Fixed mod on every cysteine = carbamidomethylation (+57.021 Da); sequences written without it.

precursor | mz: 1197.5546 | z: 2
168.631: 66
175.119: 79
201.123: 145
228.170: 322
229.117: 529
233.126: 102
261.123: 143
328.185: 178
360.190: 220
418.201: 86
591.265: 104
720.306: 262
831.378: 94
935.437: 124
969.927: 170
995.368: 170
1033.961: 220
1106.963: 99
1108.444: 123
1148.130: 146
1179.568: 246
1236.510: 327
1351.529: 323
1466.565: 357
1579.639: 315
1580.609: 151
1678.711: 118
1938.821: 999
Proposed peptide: VEVKPYVLDDQLCDECQGAR, 0.99
PTMs: only the fixed ones | Molecular formula: C100H160N28O36S2 | Explained intensity: 84% | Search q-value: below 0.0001 | Protein: Cytoplasmic polyadenylation element-binding protein 4 (CPEB4, Q17RY0) | Precursor neutral mass: 2393.095 Da | Residues the ladder does not order: V1-E2, P5-Y6, C13-D14, C16-A19
Fragment ions: 175.12 -> y1 +R, 591.27 -> y5, 720.31 -> y6 +E, 995.37 -> y8 +CD, 1108.44 -> y9 +L, 1236.51 -> y10 +Q, 1351.53 -> y11 +D, 1466.57 -> y12 +D, 1579.64 -> y13 +L, 1678.71 -> y14 +V, 1938.82 -> y16 +PY, 969.93 -> y16(2+), 1033.96 -> y17(2+) +K, 229.12 -> b2 +VE, 328.19 -> b3 +V, 201.12 -> a2, 228.17 -> internal-VK, 233.13 -> internal-PY-CO, 261.12 -> internal-PY, 360.19 -> internal-PYV

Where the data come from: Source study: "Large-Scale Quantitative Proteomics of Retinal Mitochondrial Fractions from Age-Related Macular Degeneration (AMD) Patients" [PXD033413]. Organism of origin: Homo sapiens. Enzyme: trypsin. The peptides were measured on Orbitrap Fusion Lumos.